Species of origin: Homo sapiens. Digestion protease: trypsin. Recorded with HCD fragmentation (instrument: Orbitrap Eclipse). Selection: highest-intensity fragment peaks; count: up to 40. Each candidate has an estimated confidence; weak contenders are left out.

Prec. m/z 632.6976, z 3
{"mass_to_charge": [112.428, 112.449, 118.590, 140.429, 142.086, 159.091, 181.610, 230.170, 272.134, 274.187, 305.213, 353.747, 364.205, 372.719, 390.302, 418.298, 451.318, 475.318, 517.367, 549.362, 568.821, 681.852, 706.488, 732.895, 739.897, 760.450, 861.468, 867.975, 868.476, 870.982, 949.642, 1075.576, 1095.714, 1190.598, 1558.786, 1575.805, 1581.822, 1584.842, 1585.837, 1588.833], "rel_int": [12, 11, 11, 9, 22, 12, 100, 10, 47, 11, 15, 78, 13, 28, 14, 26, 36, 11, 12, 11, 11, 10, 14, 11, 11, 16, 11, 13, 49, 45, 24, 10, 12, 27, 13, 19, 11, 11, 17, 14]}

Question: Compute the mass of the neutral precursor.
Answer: The value is 1895.071 Da, the product of (m/z − 1.00728) and 3.

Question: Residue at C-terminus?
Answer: Lysine, K.

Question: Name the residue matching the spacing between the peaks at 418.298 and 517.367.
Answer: That is a gap of 99.069, so it matches valine (V) (residue mass 99.068).

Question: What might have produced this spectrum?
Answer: [TMTpro]-IVNEWEDVRK[TMTpro] [99%]

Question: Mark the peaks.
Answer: 353.747 = y3(2+), 451.318 = y1, 1190.598 = b7, 418.298 = b1, 760.450 = b4, 305.213 = intact tag, 390.302 = a1, 706.488 = y3, 517.367 = b2, 159.091 = Imm-W, 739.897 = y9(2+), 568.821 = y6(2+), 681.852 = y8-NH3(2+), 1075.576 = b6

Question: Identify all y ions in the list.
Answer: y1, y3, y6 and y9.

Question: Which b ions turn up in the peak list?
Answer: b1, b2, b4, b6 and b7.

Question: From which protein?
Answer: Ecotropic viral integration site 5 protein homolog (EVI5, O60447), residues 141 to 150.

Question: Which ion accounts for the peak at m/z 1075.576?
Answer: The peak at m/z 1075.576 is assigned to b6, which represents the first 6 residues (IVNEWE), charge 1+.